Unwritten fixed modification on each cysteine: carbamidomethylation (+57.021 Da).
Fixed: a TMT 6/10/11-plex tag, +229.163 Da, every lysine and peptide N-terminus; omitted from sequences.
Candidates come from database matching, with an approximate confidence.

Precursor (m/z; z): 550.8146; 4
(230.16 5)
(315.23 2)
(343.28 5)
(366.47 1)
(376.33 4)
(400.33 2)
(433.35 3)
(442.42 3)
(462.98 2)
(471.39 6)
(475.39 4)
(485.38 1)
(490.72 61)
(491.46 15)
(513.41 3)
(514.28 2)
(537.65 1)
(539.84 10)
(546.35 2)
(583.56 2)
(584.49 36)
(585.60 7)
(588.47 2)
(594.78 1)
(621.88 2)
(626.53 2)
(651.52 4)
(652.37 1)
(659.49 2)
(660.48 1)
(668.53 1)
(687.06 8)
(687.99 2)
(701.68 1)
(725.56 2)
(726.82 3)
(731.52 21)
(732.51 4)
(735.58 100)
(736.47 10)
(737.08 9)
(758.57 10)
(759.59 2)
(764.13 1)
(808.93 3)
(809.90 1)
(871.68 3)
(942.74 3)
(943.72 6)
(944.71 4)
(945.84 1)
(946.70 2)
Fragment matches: 475.39 is y3, 651.52 is y11++, 687.06 is y12++, 735.58 is y13++, 490.72 is y13+++, 808.93 is y14++, 539.84 is y14+++, 471.39 is b3, 584.49 is b4, 731.52 is b5, 871.68 is a7, 585.60 is b4 isotope, 732.51 is b5 isotope
Interpretation: VAALFPALRPGGFQAHYR (0.99)
Molecular formula: C101[13C]4H159N28[15N]O23; Monoisotopic mass: 2199.2268 Da; Matched intensity: 68%; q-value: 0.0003; Taxon: Homo sapiens; Order not fixed by the main ion series: V1-A3, L8-A15, H16-R18

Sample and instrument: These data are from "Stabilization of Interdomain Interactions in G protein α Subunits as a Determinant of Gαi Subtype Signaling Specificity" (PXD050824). Species sampled: Homo sapiens. Proximity-labeling proteomics compared the interaction partners of the closely related G protein subunits Gαi1 and Gαi2 to explain why Gαi1 engages targets such as PDZ-RhoGEF more strongly. Labeled proteins were digested on bead, multiplexed with TMT 11-plex and fractionated, so each run mixes all conditions. Peptides were produced with trypsin as the protease. Fragmentation: CID; instrument: Orbitrap Fusion. Fragment m/z values are accurate only to about 0.5.